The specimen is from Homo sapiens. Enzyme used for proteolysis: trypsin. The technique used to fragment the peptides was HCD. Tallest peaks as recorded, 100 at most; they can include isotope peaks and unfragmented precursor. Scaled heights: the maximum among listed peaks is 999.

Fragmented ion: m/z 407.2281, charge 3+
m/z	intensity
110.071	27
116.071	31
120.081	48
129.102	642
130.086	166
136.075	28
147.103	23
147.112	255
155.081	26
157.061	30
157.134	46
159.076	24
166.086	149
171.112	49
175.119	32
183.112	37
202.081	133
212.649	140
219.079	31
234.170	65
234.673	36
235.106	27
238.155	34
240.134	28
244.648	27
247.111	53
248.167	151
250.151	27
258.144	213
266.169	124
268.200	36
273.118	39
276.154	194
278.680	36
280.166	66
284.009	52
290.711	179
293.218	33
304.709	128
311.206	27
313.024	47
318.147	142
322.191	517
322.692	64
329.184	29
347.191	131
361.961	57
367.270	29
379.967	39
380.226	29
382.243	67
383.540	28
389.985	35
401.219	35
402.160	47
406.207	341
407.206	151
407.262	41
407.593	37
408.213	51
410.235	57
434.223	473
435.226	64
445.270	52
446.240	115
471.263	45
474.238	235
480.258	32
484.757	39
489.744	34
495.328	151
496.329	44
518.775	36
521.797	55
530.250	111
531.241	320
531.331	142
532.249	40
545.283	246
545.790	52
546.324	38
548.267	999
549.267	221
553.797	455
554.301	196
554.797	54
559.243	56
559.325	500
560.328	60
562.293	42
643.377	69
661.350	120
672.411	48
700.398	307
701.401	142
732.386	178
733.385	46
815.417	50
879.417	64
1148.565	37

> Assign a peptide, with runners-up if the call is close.
IKVM(ox)ALNSAEK (99%)

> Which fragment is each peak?
147.112  y1
276.154  y2
347.191  y3
434.223  y4
548.267  y5
661.350  y6
732.386  y7
879.417  y8
489.744  y9++
553.797  y10++
244.648  b4++
559.325  b5
280.166  b5++
672.411  b6
129.102  y1-H2O
130.086  y1-NH3
258.144  y2-H2O
329.184  y3-H2O
530.250  y5-H2O
531.241  y5-NH3
815.417  y8-CH4SO
521.797  y10-CH4SO++
545.283  y10-NH3++
471.263  b4-NH3
495.328  b5-CH4SO
531.331  a5
401.219  parent-H2O+++
159.076  internal SA
202.081  internal NS
219.079  internal M(ox)A
247.111  internal VM(ox)
273.118  internal NSA
318.147  internal VM(ox)A
402.160  internal NSAE
446.240  internal KVM(ox)A
435.226  y4 iso1
496.329  b5-CH4SO iso1
532.249  y5-NH3 iso1
545.790  y10-NH3++ iso1
549.267  y5 iso1
554.301  y10++ iso1
554.797  y10++ iso2
560.328  b5 iso1
733.385  y7 iso1

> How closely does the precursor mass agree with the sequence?
Taking 407.2287 as the calculated m/z, the error equals -1.4 ppm.